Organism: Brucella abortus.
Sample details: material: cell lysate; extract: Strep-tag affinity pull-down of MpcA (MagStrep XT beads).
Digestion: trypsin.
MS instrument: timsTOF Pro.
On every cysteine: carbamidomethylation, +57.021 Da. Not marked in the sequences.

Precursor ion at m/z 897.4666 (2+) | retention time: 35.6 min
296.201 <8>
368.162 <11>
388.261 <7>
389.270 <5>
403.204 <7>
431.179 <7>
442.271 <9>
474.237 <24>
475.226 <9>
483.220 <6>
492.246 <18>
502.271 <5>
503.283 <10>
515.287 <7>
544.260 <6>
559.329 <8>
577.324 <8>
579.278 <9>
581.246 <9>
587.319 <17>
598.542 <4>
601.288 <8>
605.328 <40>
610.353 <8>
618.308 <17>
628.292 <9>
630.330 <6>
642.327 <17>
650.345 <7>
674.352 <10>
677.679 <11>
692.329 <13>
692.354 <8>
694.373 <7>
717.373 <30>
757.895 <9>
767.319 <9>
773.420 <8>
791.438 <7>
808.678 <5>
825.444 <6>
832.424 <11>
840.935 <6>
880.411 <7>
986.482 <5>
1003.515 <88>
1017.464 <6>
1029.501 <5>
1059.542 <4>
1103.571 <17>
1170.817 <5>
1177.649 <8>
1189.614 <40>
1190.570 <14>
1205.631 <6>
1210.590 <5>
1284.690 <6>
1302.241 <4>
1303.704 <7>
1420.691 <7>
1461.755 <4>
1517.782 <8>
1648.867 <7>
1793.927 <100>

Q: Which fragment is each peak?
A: 388.261 is y3; 503.283 is y4; 618.308 is y5; 717.373 is y6; 1003.515 is y9; 1189.614 is y11; 1517.782 is y15; 840.935 is y16^2; 492.246 is b5; 605.328 is b6; 692.354 is b7; 791.438 is b8; 601.288 is y5-NH3; 986.482 is y9-NH3; 1284.690 is y12-H2O; 832.424 is y16-NH3^2; 403.204 is b4-H2O; 474.237 is b5-H2O; 587.319 is b6-H2O; 674.352 is b7-H2O; 773.420 is b8-H2O; 1059.542 is b11-H2O; 1793.927 is precursor; 431.179 is internal TVDD

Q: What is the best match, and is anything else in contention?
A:
1. IYGSALSVGQTVDDIQK [0.99]

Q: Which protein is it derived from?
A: Hypothetical protease (BruAb2_0203, Q579N7), residues 405 to 421.

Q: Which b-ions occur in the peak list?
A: b5, b6, b7 and b8.

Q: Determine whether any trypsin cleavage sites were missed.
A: The peptide contains none.